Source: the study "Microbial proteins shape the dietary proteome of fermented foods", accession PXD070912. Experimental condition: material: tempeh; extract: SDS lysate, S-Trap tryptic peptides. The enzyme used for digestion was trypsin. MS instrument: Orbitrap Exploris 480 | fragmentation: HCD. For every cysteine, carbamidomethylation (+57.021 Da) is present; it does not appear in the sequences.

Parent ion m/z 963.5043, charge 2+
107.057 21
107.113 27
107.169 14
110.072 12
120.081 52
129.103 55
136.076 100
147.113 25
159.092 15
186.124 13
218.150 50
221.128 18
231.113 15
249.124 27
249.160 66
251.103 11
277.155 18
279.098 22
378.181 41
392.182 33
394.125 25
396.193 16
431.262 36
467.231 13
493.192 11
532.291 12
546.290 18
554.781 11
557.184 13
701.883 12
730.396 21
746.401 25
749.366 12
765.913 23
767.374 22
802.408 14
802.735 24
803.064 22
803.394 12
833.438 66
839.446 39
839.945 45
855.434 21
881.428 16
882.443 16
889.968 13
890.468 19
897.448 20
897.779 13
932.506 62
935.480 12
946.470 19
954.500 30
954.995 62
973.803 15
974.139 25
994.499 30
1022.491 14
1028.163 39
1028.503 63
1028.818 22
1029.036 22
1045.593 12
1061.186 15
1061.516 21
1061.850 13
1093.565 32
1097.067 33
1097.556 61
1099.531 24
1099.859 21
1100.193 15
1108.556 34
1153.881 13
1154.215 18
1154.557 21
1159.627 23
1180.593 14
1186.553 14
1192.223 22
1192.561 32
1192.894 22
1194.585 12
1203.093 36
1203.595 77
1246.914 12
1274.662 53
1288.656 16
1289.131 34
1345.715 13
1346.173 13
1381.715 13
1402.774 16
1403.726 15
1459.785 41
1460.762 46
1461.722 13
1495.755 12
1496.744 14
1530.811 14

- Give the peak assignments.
  * 147.113 = y1 +K
* 218.150 = y2 +A
* 431.262 = y4 +NV
* 546.290 = y5 +D
* 746.401 = y7 +SL
* 833.438 = y8 +S
* 932.506 = y9 +V
* 1045.593 = y10 +I
* 1159.627 = y11 +N
* 1274.662 = y12 +D
* 1402.774 = y13 +K
* 701.883 = y13++
* 1459.785 = y14 +G
* 730.396 = y14++
* 1530.811 = y15 +A
* 765.913 = y15++
* 839.446 = y16++ +F
* 889.968 = y17++ +T
* 249.124 = b2 +FT
* 396.193 = b3 +F
* 467.231 = b4 +A
* 767.374 = b7 +GKD
* 881.428 = b8 +N
* 994.499 = b9 +I
* 1093.565 = b10 +V
* 1180.593 = b11 +S
* 1495.755 = b14 +SLD
* 129.103 = y1-H2O
* 231.113 = b2-H2O
* 378.181 = b3-H2O
* 749.366 = b7-H2O
* 221.128 = a2
* 954.500 = parent-H2O++
* 954.995 = parent-NH3++
* 120.081 = immonium F
* 839.945 = y16++ iso1
* 890.468 = y17++ iso1

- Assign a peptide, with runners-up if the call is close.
  FTFAGKDNIVSSLDNVAK, probability 0.99